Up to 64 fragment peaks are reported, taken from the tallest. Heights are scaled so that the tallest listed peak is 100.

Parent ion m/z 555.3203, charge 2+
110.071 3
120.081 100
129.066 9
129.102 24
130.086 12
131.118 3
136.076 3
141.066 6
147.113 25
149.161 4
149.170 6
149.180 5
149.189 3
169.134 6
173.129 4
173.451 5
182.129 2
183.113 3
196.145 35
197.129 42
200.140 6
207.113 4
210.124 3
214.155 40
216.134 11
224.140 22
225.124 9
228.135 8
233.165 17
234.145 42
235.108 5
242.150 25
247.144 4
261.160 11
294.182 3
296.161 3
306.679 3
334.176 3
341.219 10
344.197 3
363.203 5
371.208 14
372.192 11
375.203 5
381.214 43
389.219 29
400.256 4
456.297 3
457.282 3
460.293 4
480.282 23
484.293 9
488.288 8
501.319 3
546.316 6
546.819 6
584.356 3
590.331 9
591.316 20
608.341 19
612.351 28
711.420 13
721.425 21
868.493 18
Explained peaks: y1 (147.113); y2 (234.145); y3 (381.214); y4 (480.282); y5 (608.341); y6 (721.425); y7 (868.493); b2 (242.150); b3 (389.219); y1-H2O (129.102); y1-NH3 (130.086); y2-H2O (216.134); y3-H2O (363.203); y5-H2O (590.331); y5-NH3 (591.316); y5-NH3++ (296.161); b2-H2O (224.140); b2-NH3 (225.124); b3-H2O (371.208); b3-NH3 (372.192); b4-H2O (484.293); b5-H2O (612.351); b6-H2O (711.420); a2 (214.155); precursor-H2O++ (546.316); internal-QV-CO (200.140); internal-FS-CO (207.113); internal-QV (228.135); internal-LF-CO (233.165); internal-FS (235.108); internal-VF (247.144); internal-LF (261.160); internal-VFS (334.176); internal-LQV (341.219); internal-QVF (375.203); internal-FLQV (488.288); Imm-F (120.081); precursor-H2O++ isotope (546.819)
Best hit: QLFLQVFSK (confidence 0.99)
Formula: C54H84N12O13
Error: -1.8 ppm
Explained intensity: 80%
Protein: TetR family transcriptional regulator (HMPREF0397_0081, D5RA46)
Organism: Fusobacterium nucleatum
Precursor neutral mass: 1108.626 Da
Order taken from the database: Q1-L2

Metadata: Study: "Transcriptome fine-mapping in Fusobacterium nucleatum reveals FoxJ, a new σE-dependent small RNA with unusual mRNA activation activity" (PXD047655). The sample was obtained from Fusobacterium nucleatum subsp. nucleatum ATCC 23726. Recorded for this sample: strain: ATCC 23726; material: cells; genome: NZ_CP028109.1. Digestion protease: trypsin. The peptide ions were fragmented by HCD; the mass spectrometer was Orbitrap Fusion.